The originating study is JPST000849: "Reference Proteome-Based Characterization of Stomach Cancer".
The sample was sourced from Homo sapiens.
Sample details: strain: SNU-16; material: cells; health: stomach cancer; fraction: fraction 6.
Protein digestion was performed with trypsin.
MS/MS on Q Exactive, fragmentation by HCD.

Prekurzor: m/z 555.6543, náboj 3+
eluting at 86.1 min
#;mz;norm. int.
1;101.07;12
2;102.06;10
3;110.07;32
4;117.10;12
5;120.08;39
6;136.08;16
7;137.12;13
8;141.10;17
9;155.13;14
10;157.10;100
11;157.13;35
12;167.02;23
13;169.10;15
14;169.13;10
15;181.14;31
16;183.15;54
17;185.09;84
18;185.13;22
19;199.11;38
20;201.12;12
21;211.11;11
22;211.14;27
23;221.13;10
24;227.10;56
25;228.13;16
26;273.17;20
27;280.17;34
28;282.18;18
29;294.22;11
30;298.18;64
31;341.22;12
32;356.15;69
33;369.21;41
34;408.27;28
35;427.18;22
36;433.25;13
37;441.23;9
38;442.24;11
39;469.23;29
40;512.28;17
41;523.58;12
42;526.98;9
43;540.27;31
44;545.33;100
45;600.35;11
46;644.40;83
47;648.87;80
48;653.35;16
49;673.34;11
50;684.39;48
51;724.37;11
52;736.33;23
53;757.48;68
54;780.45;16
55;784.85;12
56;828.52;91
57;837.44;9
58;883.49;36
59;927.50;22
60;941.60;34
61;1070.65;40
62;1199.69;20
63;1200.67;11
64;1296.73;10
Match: SPIAPEELALVHNLR(+6) 0.99
Precursor error: +3.5 ppm
Backbone bonds with an ion: 13 of 14
Organism: Homo sapiens
Neutral mass: 1663.941 Da
Fragment matches: [(545.33, "y4+"), (157.10, "a2+"), (828.52, "y7+"), (185.09, "b2+"), (644.40, "y5+"), (648.87, "y11++"), (356.15, "int. PEE"), (757.48, "y6+"), (298.18, "b3+"), (227.10, "int. PE"), (183.15, "int. PI-CO"), (684.39, "y12++"), (369.21, "b4+"), (1070.65, "y9+"), (199.11, "int. PE-CO"), (157.13, "int. IA-CO"), (280.17, "b3-H2O+"), (941.60, "y8+"), (110.07, "immonium H"), (540.27, "int. PEELA"), (181.14, "y1+"), (469.23, "int. PEEL"), (408.27, "y3+"), (211.14, "int. PI"), (185.13, "int. IA"), (427.18, "int. APEE"), (1199.69, "y10+"), (273.17, "y4++"), (282.18, "int. PIA"), (141.10, "int. AP-CO"), (228.13, "int. NL"), (653.35, "int. PEELAL"), (169.10, "int. AP"), (341.22, "a4+"), (600.35, "y10++"), (294.22, "y2+"), (102.06, "immonium E"), (1296.73, "y11+"), (837.44, "b8+")]